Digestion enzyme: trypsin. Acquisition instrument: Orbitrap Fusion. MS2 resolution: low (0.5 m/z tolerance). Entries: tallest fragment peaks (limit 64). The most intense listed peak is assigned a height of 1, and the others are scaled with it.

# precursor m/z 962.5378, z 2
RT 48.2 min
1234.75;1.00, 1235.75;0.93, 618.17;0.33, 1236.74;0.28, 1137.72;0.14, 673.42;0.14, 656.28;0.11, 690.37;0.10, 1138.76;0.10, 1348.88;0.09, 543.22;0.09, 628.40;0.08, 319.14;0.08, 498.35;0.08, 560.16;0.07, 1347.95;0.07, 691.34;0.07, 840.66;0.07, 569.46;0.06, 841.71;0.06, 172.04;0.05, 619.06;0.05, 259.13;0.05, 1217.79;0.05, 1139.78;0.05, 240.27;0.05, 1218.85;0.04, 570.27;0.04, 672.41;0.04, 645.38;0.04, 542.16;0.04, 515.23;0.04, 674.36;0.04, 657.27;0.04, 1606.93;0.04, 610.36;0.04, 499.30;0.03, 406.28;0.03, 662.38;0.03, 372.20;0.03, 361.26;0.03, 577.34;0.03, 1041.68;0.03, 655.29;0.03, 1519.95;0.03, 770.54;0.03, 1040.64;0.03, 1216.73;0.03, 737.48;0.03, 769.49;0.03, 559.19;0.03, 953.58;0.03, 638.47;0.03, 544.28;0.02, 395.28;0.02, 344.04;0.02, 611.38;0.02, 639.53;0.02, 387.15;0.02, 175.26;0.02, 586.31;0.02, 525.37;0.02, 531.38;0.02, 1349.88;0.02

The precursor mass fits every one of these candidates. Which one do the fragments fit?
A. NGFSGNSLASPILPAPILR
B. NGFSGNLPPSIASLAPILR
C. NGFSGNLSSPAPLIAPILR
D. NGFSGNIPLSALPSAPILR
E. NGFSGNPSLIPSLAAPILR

Answer: B

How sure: very likely, 95%
Labelled peaks: y1+ (175.26), y4+ (498.35), y7+ (769.49), y8+ (840.66), y10+ (1040.64), y11+ (1137.72), y12+ (1234.75), y12++ (618.17), y13+ (1347.95), b2+ (172.04), b3+ (319.14), b4+ (406.28), b6+ (577.34), b7+ (690.37), y12-H2O+ (1216.73), y12-NH3+ (1217.79), b6-H2O+ (559.19), b6-NH3+ (560.16), b7-H2O+ (672.41), b7-NH3+ (673.42), a7+ (662.38), y4+ iso1 (499.30), b7-NH3+ iso1 (674.36), y11+ iso1 (1138.76), y12-NH3+ iso1 (1218.85), y12+ iso1 (1235.75)